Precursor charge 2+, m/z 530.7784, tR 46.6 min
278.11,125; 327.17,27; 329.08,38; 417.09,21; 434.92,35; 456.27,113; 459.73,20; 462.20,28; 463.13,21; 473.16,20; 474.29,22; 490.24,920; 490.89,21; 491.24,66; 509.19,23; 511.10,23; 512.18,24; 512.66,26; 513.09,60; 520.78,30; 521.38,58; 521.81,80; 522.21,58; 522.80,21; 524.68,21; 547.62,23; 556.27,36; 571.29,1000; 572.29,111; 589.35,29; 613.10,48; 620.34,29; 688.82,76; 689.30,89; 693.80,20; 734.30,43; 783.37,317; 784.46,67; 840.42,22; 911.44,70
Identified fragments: 278.11: y3, 327.17: b3, 462.20: a4, 473.16: b4-NH3, 474.29: y5, 490.24: b4, 521.81: prec-H2O++, 571.29: y6, 572.29: y6 M+1, 734.30: y7, 783.37: b7, 784.46: b7 M+1, 840.42: b8, 911.44: b9
Assignment: VQVYPPVGAM (0.99)
Monoisotopic mass: 1059.5423 Da
Precursor mass error: -0.1 ppm
Intensity explained: 73%
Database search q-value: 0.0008
From protein: S-arrestin (Sag, P20443)
Residues: 89-98
Specificity: one end was not made by the enzyme
Order not shown by the fragments: V1-V3, P6-V7

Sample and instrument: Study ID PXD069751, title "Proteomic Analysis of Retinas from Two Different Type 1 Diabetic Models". The material is from Mus musculus. Conditions of this sample: material: retina. Proteolytic enzyme: trypsin. Fragment spectra were generated by CID and measured on Orbitrap Eclipse. Fragment m/z values are accurate only to about 0.5.